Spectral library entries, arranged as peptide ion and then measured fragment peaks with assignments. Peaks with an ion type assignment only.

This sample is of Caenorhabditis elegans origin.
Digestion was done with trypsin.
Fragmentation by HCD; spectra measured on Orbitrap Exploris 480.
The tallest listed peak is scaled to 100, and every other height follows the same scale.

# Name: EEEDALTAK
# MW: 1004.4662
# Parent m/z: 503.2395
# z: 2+
mz | RelativeIntensity | assignment
---: | ---: | ---:
129.101 | 68 | y1-H2O
130.086 | 21 | y1-NH3
147.112 | 77 | y1
173.091 | 8 | int(TA)
187.144 | 10 | int(LT-CO)
200.139 | 13 | y2-H2O
215.139 | 10 | int(LT)
218.149 | 59 | y2
227.066 | 10 | int(ED-H2O)
231.096 | 47 | a2
241.080 | 93 | b2-H2O
245.077 | 18 | int(ED)
259.092 | 17 | b2
319.196 | 100 | y3
370.124 | 18 | b3-H2O
432.279 | 45 | y4
485.153 | 36 | b4-H2O
556.189 | 12 | b5-H2O
618.341 | 75 | y6
729.377 | 45 | y7-H2O
747.384 | 87 | y7
//
Confidence: firm, 99%

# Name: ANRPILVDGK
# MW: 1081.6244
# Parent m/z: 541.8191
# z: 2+
mz | RelativeIntensity | assignment
---: | ---: | ---:
129.102 | 57 | y1-H2O
130.085 | 26 | y1-NH3
147.112 | 33 | y1
186.123 | 20 | y2-H2O
204.133 | 96 | y2
319.160 | 28 | y3
342.183 | 28 | b3
532.810 | 14 | precursor-H2O(2+)
552.320 | 14 | b5
665.409 | 22 | b6
736.480 | 15 | a7
764.475 | 24 | b7
879.501 | 100 | b8
//
Confidence: firm, 99%